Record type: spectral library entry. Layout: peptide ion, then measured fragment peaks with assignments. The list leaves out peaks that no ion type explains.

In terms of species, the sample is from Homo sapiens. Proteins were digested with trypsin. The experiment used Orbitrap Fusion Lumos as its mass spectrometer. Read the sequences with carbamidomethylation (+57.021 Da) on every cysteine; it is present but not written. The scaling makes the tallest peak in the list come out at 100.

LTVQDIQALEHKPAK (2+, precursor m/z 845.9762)
> 147.1124  20 y1
> 187.1436  18 a2
> 197.1277  24 b2-H2O
> 201.1230  9 y2-NH3
> 215.1383  35 b2
> 218.1492  9 y2
> 228.1334  18 int. VQ
> 244.0924  18 int. QD
> 266.1614  26 int. HK
> 296.1970  33 b3-H2O
> 315.2025  100 y3
> 343.1614  32 int. VQD
> 357.1754  11 int. QDI
> 395.2041  11 int. EHK
> 442.2663  10 b4
> 443.2975  26 y4
> 508.2877  9 int. LEHK
> 539.2747  13 b5-H2O
> 557.2934  25 b5
> 580.3542  32 y5
> 625.3448  9 y11 2+
> 680.3741  11 b12-NH3 2+
> 680.8698  15 y12-NH3 2+
> 689.3743  29 y12 2+
> 709.4004  22 y6
> 738.9106  20 y13 2+
> 789.4319  12 y14 2+
> 822.4840  22 y7
> 836.9671  11 precursor-H2O 2+
> 837.4669  14 precursor-NH3 2+
> 893.5189  43 y8
> 1003.5666  10 y9-H2O
> 1004.5583  24 y9-NH3
> 1021.5792  42 y9
> 1134.6597  34 y10
> 1249.6886  52 y11
> 1360.7255  18 y12-NH3
> 1376.7482  28 b12
> 1377.7511  49 y12
> 1476.8242  9 y13
Match probability: 99%

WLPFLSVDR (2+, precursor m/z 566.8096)
> 120.0803  38 imm(F)
> 175.1185  23 y1
> 272.1747  49 a2
> 417.2291  55 y7 2+
> 476.2399  12 y4
> 589.3296  22 y5
> 736.4026  29 y6
> 833.4482  100 y7
Match probability: 99%

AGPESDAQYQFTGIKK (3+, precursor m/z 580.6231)
> 147.1127  35 y1
> 275.2086  30 y2
> 284.1250  24 int. GPE
> 315.1318  11 int. DAQ
> 371.1586  14 int. GPES
> 402.7408  15 y7-NH3 2+
> 429.1639  27 int. PESD
> 445.3160  28 y4
> 492.7849  11 y8 2+
> 500.2028  33 int. PESDA
> 537.9429  39 y14 3+
> 538.2769  51 y14 3+ iso1
> 546.3650  54 y5
> 592.3320  12 y10 2+
> 592.8326  12 y10 2+ iso1
> 628.2622  58 b7
> 693.4338  100 y6
> 748.8782  20 y13-H2O 2+
> 749.3787  24 y13-NH3 2+
> 756.3174  15 b8
> 757.8852  31 y13 2+
> 804.4711  36 y7-NH3
> 806.4135  21 y14 2+
> 806.9142  24 y14 2+ iso1
> 821.4947  56 y7
> 834.9293  11 y15 2+
> 984.5589  75 y8
> 1112.6193  20 y9
Match probability: 99%